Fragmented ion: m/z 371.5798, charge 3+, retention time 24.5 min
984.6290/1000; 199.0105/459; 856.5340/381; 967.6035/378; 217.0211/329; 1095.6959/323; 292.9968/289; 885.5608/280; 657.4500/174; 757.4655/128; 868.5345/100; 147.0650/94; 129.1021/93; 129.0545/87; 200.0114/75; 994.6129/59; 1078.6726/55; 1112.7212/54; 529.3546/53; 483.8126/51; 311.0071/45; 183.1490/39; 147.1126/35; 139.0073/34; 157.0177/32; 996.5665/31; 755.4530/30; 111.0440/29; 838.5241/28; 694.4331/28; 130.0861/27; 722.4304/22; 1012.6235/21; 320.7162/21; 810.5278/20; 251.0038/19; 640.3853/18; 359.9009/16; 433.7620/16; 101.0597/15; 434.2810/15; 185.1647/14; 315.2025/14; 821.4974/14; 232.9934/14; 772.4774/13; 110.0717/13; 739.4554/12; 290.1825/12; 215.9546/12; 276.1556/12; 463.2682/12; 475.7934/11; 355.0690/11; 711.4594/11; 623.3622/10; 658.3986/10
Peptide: KVLDRRVVK
Assignment confidence: very strong, 98%
Modified residues: none; Theoretical neutral mass: 1111.7190 Da; Bond coverage: 6 of 8; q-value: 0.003; Precursor neutral mass: 1111.718 Da; Order not shown by the fragments: R5-V7
Annotated peaks: 129.1021 -> y1-H2O, 130.0861 -> y1-NH3, 147.1126 -> y1, 320.7162 -> y5-NH3++, 434.2810 -> b7++, 483.8126 -> b8++, 657.4500 -> y5, 755.4530 -> y6-NH3, 772.4774 -> y6, 868.5345 -> y7-NH3, 885.5608 -> y7, 967.6035 -> y8-NH3, 984.6290 -> y8, 1112.7212 -> prec

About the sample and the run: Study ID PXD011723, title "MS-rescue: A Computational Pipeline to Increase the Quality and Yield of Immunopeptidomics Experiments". Species sampled: Homo sapiens. Protease digestion: not performed. Instrument = Orbitrap Fusion Lumos.